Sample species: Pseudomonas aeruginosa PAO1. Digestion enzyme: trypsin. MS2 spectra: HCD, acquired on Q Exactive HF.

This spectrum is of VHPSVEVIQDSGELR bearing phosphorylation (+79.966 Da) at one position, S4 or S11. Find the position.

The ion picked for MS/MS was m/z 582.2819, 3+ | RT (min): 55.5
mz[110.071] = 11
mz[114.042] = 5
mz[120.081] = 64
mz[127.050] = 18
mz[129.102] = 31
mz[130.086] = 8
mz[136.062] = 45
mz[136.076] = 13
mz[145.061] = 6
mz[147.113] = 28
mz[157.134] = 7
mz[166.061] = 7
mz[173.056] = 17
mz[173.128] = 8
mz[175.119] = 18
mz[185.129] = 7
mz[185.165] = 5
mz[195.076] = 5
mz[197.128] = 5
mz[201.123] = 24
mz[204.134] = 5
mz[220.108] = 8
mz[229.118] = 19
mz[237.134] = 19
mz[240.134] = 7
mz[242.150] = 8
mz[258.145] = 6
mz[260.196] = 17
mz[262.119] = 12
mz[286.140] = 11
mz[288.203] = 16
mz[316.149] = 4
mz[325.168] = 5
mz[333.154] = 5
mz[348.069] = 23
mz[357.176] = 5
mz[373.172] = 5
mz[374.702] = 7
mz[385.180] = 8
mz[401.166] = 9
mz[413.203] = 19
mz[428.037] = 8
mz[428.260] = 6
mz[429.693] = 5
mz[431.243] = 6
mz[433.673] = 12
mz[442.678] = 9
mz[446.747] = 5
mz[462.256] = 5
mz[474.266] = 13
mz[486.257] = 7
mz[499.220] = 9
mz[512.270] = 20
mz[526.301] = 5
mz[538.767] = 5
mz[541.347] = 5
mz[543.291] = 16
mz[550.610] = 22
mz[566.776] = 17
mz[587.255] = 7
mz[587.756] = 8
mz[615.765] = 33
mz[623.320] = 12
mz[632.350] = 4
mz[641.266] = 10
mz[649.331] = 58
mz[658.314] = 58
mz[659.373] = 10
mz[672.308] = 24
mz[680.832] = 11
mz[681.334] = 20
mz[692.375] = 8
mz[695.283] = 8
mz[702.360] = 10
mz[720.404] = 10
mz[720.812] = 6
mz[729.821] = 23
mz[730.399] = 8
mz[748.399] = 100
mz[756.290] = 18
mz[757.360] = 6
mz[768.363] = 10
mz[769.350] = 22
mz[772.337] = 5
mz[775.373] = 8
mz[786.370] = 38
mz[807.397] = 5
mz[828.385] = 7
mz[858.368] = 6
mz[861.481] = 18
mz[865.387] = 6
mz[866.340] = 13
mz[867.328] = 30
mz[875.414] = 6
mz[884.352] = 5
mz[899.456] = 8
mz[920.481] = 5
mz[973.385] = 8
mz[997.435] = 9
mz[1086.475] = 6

The modification sits at S11, so the peptide is VHPSVEVIQDS(ph)GELR. Agreement with b6 at 649.331, b7 at 748.399 and b8 at 861.481 is found for S11 but not for S4.

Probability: 99%
Labelled peaks:
175.119  y1
288.203  y2
474.266  y4
641.266  y5
756.290  y6
884.352  y7
442.678  y7++
997.435  y8
499.220  y8++
237.134  b2
649.331  b6
325.168  b6++
748.399  b7
374.702  b7++
861.481  b8
431.243  b8++
543.291  y5-H3PO4
658.314  y6-H3PO4
786.370  y7-H3PO4
866.340  y7-H2O
867.328  y7-NH3
433.673  y7-H2O++
899.456  y8-H3PO4
720.812  b13-NH3++
720.404  a7
316.149  internal SVE
357.176  internal IQD
413.203  internal PSVE
512.270  internal PSVEV
110.071  imm H